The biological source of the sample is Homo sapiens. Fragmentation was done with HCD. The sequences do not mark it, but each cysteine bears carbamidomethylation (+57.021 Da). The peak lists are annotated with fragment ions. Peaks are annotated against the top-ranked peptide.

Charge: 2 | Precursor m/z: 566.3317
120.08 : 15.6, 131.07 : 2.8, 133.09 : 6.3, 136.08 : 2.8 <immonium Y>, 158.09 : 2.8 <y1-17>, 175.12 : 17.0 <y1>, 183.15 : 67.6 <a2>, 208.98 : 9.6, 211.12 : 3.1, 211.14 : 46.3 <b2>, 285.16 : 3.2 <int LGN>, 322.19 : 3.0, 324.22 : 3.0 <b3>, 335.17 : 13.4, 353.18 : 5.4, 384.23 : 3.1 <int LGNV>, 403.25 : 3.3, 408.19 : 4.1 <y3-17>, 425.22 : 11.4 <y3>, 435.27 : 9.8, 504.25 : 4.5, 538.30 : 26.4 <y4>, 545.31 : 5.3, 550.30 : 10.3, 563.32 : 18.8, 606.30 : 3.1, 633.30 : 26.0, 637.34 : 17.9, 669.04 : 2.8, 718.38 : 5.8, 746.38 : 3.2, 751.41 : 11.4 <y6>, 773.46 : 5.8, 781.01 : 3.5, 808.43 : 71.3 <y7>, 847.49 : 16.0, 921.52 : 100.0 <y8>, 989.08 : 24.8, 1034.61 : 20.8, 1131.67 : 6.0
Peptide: PLLGNVLSYR
Confidence in the match: confident
Modified residues: none | Precursor mass error: +3.6 ppm | Explained intensity: 60% | Cleavages seen: 6 of 9 | Protein match: Cytochrome P450 3A5 (CYP3A5, P20815) | Protein's organism: Homo sapiens | Order not shown by the fragments: P1-L2, N5-V6, S8-Y9